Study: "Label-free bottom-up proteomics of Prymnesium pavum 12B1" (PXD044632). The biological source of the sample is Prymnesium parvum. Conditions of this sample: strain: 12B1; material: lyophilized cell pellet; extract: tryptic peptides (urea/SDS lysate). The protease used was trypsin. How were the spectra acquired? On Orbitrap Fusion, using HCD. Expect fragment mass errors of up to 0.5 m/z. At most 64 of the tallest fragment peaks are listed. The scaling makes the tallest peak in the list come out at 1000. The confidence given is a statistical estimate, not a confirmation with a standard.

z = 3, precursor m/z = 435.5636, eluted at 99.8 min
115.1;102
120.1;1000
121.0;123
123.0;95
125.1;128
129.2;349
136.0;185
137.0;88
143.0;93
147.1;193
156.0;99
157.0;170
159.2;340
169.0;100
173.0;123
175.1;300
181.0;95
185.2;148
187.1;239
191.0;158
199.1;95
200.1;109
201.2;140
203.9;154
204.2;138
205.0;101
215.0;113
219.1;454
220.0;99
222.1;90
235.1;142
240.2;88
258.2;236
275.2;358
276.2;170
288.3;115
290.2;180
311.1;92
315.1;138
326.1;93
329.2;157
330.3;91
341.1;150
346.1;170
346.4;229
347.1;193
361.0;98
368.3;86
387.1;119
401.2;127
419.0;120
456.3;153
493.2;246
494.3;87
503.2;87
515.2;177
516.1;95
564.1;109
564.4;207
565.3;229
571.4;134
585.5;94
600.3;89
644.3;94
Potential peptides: {"ADAEQLLAFAAGK": "high, 99%"}
Monoisotopic mass: 1303.6772 Da; Precursor mass error: -6.3 ppm; Share of listed intensity explained: 31%; Cleavages seen: 7 of 12; Source protein: Uncharacterized protein (AB1Y20_002822, A0AB34JBV4); Protein's organism: Prymnesium parvum; Observed mass: 1303.669 Da
Fragment assignments: 120.1 (imm. F), 129.2 (y1-H2O), 147.1 (y1), 159.2 (a2), 187.1 (b2), 204.2 (y2), 275.2 (y3), 329.2 (y4-NH3), 387.1 (b4), 515.2 (b5), 564.4 (y6)